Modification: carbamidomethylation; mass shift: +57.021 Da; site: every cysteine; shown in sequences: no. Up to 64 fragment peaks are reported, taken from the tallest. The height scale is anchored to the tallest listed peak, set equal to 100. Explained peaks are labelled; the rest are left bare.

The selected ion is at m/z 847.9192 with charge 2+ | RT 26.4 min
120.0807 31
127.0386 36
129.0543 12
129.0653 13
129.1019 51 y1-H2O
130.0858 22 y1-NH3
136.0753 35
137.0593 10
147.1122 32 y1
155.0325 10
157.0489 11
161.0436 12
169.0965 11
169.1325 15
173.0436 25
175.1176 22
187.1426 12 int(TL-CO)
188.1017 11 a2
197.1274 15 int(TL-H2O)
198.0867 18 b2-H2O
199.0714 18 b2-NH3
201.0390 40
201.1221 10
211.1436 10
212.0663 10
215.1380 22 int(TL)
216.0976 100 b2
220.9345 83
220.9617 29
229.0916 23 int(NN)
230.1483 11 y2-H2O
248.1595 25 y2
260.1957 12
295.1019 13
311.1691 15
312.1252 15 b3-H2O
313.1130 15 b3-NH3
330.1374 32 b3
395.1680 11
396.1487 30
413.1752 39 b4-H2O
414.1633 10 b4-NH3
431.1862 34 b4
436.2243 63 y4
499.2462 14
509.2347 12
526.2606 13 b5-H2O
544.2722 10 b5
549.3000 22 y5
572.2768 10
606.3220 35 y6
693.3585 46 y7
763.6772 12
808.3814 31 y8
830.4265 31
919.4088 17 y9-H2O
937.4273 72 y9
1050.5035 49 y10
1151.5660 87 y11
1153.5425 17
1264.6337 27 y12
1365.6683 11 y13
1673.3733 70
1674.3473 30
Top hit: TNNTLTIEDSGIGMTK (99%)
Elemental formula: C69H119N19O28S
Theoretical neutral mass: 1693.8193 Da
Precursor mass error: +2.7 ppm
Matched intensity: 58%
Bond coverage: 13 of 15
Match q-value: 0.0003
Species: Plasmodium falciparum
Precursor neutral mass: 1693.824 Da
Residues the ladder does not order: T1-N2, G13-M14

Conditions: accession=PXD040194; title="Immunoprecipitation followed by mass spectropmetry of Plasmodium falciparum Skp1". organism=Plasmodium falciparum 3D7. Peptides were generated by digestion with trypsin. MS instrument: Q Exactive HF | fragmentation: HCD.